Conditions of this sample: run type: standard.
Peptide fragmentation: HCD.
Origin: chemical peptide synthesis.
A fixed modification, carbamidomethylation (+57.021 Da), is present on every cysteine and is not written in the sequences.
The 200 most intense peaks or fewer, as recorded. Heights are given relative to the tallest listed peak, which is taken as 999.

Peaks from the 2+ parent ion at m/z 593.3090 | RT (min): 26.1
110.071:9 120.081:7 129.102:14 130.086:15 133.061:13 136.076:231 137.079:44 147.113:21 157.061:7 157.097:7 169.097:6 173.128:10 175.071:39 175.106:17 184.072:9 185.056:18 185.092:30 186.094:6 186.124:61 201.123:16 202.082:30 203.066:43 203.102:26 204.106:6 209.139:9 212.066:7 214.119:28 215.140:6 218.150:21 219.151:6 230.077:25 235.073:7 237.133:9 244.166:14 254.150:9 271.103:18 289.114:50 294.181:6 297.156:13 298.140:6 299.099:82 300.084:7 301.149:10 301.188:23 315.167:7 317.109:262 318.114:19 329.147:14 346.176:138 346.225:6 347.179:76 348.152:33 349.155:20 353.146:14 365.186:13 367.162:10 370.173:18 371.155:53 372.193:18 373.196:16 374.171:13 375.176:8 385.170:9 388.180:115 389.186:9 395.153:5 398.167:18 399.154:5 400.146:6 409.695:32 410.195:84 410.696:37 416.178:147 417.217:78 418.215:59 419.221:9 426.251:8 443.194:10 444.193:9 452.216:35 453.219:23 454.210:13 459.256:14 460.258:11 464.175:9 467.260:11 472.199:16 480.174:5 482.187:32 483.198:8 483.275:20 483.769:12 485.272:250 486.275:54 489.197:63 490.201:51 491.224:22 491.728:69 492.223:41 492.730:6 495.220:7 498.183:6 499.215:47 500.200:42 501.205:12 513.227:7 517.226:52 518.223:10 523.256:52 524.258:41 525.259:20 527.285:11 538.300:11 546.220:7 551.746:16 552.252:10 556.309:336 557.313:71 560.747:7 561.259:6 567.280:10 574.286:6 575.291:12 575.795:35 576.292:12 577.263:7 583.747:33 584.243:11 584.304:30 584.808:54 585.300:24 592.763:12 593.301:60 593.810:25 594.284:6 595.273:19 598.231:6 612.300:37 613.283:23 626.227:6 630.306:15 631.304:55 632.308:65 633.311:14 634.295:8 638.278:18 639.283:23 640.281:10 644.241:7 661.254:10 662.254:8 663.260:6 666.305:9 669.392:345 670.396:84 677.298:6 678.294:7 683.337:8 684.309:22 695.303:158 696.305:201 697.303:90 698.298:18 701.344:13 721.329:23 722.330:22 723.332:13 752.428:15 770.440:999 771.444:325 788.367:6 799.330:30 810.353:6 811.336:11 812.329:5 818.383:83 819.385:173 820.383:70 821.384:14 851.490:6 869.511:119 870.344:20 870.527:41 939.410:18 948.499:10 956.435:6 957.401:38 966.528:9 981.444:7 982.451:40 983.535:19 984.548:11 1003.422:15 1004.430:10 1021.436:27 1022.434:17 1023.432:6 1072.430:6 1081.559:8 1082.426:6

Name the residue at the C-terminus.
Lysine, K.

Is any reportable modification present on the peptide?
No modification to report.

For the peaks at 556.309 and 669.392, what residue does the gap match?
The observed gap, 113.083, agrees with the residue mass of leucine or isoleucine (L/I), 113.084.

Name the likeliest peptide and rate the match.
DSNVTLAPSGPK [very high, 99%]

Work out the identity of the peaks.
y1 (147.113) | y2 (244.166) | y3 (301.188) | y5 (485.272) | y6 (556.309) | y7 (669.392) | y8 (770.440) | y9 (869.511) | b2 (203.066) | b3 (317.109) | b4 (416.178) | b5 (517.226) | b6 (630.306) | b7 (701.344) | y1-18 (129.102) | y1-17 (130.086) | y5-18 (467.260) | y6-18 (538.300) | y8-18 (752.428) | y9-18 (851.490) | y9-18(2+) (426.251) | y10-17 (966.528) | y10-18(2+) (483.275) | y10-17(2+) (483.769) | y11-17(2+) (527.285) | b2-18 (185.056) | b3-18 (299.099) | b3-17 (300.084) | b4-18 (398.167) | b4-17 (399.154) | b5-18 (499.215) | b5-17 (500.200) | b6-18 (612.300) | b6-17 (613.283) | b7-18 (683.337) | a2 (175.071) | a3 (289.114) | a4 (388.180) | prec-18(2+) (584.304) | internal-PS-28 (157.097) | internal-AP (169.097) | internal-VT-28 (173.128) | internal-SN-18 (184.072) | internal-PS (185.092) | internal-NV-28 (186.124) | internal-VT (201.123) | internal-SN (202.082) | internal-NV (214.119) | internal-TL (215.140) | internal-NVT-18 (297.156) | internal-SNV (301.149) | internal-NVT (315.167) | internal-PS+i (186.094) | b3+i (318.114) | a4+i (389.186) | y5+i (486.275) | b5-17+i (501.205) | y6+i (557.313) | y7+i (670.396) | y8+i (771.444)

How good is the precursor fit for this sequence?
The theoretical m/z is 593.3091, which gives an error of -0.2 ppm.

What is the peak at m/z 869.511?
You are looking at y9 at m/z 869.511, which corresponds to the last 9 residues (VTLAPSGPK), charge 1+.